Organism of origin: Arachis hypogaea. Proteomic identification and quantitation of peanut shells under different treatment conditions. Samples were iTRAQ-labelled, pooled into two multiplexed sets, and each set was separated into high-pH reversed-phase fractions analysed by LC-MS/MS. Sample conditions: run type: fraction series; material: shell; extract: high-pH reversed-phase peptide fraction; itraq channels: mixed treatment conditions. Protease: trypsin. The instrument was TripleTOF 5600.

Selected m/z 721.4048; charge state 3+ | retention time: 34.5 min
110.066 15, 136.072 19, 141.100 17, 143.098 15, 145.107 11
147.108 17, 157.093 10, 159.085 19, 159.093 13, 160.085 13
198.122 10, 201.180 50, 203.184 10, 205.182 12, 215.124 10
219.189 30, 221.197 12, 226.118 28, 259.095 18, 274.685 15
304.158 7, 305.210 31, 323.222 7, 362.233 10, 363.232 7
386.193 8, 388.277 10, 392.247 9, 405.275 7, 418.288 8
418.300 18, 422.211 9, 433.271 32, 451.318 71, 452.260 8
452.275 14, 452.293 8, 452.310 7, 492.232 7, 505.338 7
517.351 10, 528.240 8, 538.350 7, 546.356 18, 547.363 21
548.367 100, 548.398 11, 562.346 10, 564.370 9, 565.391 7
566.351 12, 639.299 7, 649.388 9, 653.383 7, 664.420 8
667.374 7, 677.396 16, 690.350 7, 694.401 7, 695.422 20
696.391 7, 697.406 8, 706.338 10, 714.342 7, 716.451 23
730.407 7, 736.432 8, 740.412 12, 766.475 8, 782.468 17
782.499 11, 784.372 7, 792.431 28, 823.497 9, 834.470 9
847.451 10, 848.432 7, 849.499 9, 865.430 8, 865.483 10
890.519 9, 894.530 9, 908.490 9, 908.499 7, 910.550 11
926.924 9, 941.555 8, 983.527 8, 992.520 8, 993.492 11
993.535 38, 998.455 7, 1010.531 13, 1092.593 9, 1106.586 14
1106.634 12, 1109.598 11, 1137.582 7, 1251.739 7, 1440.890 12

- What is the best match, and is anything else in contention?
  [iTRAQ8plex]-SLGSSQQIFSGAFPK[iTRAQ8plex], probability 0.99

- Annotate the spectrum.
  274.685 is y2^2 | 305.210 is intact tag | 392.247 is b1 | 451.318 is y1 | 505.338 is b2 | 548.367 is y2 | 562.346 is b3 | 649.388 is b4 | 766.475 is y4 | 792.431 is y12-NH3^2 | 823.497 is y5 | 847.451 is b6-NH3 | 992.520 is b7

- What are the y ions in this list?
  y1, y2, y4 and y5.

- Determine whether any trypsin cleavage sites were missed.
  Zero.

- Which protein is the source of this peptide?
  Alpha-mannosidase (Ahy_B08g089041, A0A444XWI3), residues 267 to 281.